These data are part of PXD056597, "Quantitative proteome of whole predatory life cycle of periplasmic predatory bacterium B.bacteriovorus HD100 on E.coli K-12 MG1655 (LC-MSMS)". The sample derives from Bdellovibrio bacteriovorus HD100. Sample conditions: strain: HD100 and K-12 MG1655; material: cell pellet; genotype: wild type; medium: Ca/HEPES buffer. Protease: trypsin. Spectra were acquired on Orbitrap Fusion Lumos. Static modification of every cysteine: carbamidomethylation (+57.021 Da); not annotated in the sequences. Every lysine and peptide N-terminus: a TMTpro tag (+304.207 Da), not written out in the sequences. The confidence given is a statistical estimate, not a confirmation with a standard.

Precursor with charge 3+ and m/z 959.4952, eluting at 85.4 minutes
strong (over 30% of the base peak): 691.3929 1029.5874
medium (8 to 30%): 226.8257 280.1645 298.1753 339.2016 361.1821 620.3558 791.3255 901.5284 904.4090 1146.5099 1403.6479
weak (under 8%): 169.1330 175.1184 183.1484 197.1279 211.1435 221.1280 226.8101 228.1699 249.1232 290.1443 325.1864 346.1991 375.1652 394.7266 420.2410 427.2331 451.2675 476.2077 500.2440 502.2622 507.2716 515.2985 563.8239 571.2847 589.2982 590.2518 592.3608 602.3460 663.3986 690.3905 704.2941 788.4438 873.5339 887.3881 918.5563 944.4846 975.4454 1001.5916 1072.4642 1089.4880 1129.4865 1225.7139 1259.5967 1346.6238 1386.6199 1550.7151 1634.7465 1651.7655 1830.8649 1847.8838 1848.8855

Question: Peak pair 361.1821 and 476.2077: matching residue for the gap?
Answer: Observed 115.0256, residue mass 115.0269, matched to aspartate (D).

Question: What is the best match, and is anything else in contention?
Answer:
#1 DSLAPLQPVTFGSLGNALSNNDADR, 99%

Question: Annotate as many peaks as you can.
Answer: 175.1184 (y1), 290.1443 (y2), 361.1821 (y3), 476.2077 (y4), 590.2518 (y5), 704.2941 (y6), 791.3255 (y7), 904.4090 (y8), 975.4454 (y9), 1089.4880 (y10), 1146.5099 (y11), 1259.5967 (y12), 1346.6238 (y13), 1403.6479 (y14), 1550.7151 (y15), 1651.7655 (y16), 1847.8838 (y18), 420.2410 (b1), 507.2716 (b2), 620.3558 (b3), 691.3929 (b4), 788.4438 (b5), 901.5284 (b6), 1029.5874 (b7), 1225.7139 (b9), 887.3881 (y8-NH3), 1072.4642 (y10-NH3), 1129.4865 (y11-NH3), 1386.6199 (y14-NH3), 1634.7465 (y16-NH3), 1830.8649 (y18-NH3), 602.3460 (b3-H2O), 592.3608 (a3), 663.3986 (a4), 873.5339 (a6), 1001.5916 (a7), 169.1330 (internal PV-CO), 183.1484 (internal PL-CO), 197.1279 (internal PV), 211.1435 (internal PL), 221.1280 (internal TF-CO), 249.1232 (internal TF), 280.1645 (internal PVT-H2O), 298.1753 (internal PVT), 325.1864 (internal QPV), 339.2016 (internal PLQ), 502.2622 (internal PVTFG), 589.2982 (internal PVTFGS), 1848.8855 (y18+i)

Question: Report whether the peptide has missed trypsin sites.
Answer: None were missed.